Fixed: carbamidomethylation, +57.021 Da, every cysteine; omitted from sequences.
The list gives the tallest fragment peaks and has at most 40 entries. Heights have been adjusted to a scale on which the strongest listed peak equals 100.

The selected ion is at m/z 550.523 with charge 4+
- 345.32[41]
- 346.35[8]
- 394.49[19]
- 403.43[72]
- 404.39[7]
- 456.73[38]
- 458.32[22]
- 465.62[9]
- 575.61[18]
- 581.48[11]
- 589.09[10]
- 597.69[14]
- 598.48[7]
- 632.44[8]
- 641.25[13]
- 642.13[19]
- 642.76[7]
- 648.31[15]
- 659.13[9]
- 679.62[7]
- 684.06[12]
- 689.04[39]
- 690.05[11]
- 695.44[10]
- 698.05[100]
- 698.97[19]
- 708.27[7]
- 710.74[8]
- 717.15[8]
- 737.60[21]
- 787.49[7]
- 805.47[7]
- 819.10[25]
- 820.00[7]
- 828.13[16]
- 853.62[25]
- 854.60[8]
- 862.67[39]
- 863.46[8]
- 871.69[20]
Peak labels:
y3 345.32
y4 458.32
y6 708.27
y7 805.47
y7^2 403.43
y16^3 648.31
b10^2 641.25
b11^2 698.05
b13^2 828.13
b14^2 871.69
b14^3 581.48
y7-H2O 787.49
b10-H2O^2 632.44
b11-H2O^2 689.04
b13-H2O^2 819.10
b14-H2O^2 862.67
Suggested sequence: EQCFEALHHEIPYSIAVR (probable, 90%)
Modified residues: only the fixed ones; Calculated monoisotopic mass: 2198.0579 Da; Bonds covered: 7 of 17; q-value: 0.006; From protein: GTPase Era (era, Q6MLR4); Organism: Bdellovibrio bacteriovorus; Observed mass: 2198.063 Da

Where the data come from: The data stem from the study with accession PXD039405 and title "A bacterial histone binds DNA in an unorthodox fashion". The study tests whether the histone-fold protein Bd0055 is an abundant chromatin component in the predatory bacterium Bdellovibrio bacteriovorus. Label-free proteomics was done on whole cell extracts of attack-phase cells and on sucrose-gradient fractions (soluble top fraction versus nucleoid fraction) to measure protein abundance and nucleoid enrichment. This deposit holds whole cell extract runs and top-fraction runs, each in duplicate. Experimental condition: organism: Bdellovibrio bacteriovorus; material: cells; extract: sucrose gradient top fraction (soluble cytosolic proteins); method: LTQ Orbitrap Velos, CID, 120 min stepped gradient. The protein sample was treated with trypsin for digestion. Dissociation method: CID. Fragment masses are of low resolution, good to about 0.5 m/z.